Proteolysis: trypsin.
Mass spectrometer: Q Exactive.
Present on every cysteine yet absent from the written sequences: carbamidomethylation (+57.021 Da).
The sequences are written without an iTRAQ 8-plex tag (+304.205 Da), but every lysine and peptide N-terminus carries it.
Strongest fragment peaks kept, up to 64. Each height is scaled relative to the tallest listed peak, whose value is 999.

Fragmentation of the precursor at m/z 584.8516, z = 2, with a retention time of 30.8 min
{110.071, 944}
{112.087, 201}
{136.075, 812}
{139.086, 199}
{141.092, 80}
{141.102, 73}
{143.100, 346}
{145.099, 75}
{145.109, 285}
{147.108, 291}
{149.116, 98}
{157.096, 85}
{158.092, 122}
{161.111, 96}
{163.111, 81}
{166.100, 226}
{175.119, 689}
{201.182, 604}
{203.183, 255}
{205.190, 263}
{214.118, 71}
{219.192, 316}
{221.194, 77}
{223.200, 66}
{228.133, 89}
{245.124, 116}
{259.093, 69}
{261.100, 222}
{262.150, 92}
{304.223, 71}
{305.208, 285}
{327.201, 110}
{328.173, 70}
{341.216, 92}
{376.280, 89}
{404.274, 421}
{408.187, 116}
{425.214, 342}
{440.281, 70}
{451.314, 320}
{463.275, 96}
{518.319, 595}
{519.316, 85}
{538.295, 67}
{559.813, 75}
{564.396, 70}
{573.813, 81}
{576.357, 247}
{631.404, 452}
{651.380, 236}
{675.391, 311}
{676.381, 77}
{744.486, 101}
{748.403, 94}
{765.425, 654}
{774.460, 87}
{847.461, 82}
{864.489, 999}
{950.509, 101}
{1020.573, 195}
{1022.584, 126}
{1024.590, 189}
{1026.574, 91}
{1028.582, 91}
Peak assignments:
- y1 +R, 175.119
- y2 +S, 262.150
- y3 +Y, 425.214
- y4 +L, 538.295
- y5 +L, 651.380
- y6 +N, 765.425
- b1 +V, 404.274
- b2 +N, 518.319
- b3 +L, 631.404
- b4 +L, 744.486
- y1-NH3, 158.092
- y2-NH3, 245.124
- y3-NH3, 408.187
- y6-NH3, 748.403
- a1, 376.280
- internal NLL, 341.216
- imm(R-NH3), 112.087
- imm(Y), 136.075
Interpretation: VNLLYSR
Match confidence: very strong, 99%
Mods: only the fixed ones; Explained intensity: 37%; Cleavages seen: 6 of 6; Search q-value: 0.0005; Precursor neutral mass: 1167.689 Da